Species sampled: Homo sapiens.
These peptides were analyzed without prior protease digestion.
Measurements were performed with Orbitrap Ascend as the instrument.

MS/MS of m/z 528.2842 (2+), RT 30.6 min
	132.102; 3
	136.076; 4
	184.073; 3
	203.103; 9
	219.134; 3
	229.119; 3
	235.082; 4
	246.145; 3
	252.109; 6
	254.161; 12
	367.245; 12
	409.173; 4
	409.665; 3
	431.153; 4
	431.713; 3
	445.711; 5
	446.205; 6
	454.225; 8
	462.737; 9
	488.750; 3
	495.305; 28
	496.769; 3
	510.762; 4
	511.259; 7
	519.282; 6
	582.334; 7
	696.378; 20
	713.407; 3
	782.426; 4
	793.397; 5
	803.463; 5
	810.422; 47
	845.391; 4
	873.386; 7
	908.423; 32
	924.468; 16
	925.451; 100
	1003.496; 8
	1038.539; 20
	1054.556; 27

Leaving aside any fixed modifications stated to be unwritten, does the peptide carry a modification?
No, none.

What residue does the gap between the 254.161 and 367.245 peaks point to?
That is a gap of 113.084, so it matches leucine or isoleucine (L/I) (residue mass 113.084).

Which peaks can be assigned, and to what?
y1 (132.102), y2-NH3 (229.119), y2 (246.145), b2 (254.161), b3 (367.245), b8-NH3++ (454.225), b8++ (462.737), b4 (495.305), precursor-H2O++ (519.282), b5 (582.334), b6 (696.378), a7 (782.426), b7-NH3 (793.397), b7 (810.422), b8 (924.468)

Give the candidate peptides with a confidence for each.
RPLQSNNNL (99%)

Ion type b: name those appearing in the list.
b2, b3, b4, b5, b6, b7 and b8.

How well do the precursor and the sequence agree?
The theoretical value, m/z 528.2833, yields a relative error of +1.8 ppm.

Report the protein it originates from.
Rho guanine nucleotide exchange factor 6 (ARHGEF6, Q15052), residues 269 to 277.